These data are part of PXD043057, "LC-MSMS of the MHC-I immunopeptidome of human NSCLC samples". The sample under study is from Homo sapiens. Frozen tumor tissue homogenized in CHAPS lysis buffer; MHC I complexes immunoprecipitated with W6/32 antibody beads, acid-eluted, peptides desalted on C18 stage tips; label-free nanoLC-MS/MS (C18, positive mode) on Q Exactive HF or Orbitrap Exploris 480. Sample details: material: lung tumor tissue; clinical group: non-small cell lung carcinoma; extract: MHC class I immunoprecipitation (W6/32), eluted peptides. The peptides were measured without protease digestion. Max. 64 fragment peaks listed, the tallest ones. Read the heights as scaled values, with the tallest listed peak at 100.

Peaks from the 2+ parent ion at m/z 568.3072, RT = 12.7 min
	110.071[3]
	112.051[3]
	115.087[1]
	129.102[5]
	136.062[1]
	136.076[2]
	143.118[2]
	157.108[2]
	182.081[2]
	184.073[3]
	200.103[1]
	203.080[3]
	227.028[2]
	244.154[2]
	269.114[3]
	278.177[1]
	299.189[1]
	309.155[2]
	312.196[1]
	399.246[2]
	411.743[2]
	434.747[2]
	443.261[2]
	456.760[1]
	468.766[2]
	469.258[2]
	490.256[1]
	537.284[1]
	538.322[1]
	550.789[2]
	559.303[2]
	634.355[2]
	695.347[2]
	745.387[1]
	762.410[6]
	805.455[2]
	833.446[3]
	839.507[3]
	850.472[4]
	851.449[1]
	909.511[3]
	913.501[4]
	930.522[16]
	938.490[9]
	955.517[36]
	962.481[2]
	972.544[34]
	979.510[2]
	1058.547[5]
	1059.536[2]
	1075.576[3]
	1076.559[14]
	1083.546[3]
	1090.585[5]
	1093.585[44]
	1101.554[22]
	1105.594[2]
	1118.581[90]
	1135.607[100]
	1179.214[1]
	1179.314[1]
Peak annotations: 1135.607 parent; 850.472 b7-NH3; 269.114 y2; 833.446 y7-H2O; 182.081 y1; 136.076 imm(Y); 979.510 y8; 962.481 y8-NH3; 559.303 parent-H2O++; 469.258 b8-NH3++; 468.766 b8-H2O++; 695.347 y6; 490.256 y8++; 851.449 y7; 299.189 b4++
ID: RQRRAQASY (very likely, 90%)
Matched intensity: 27%
Cleavages seen: 6 of 8
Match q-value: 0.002
Measured neutral mass: 1134.600 Da
Residues the ladder does not order: A5-A7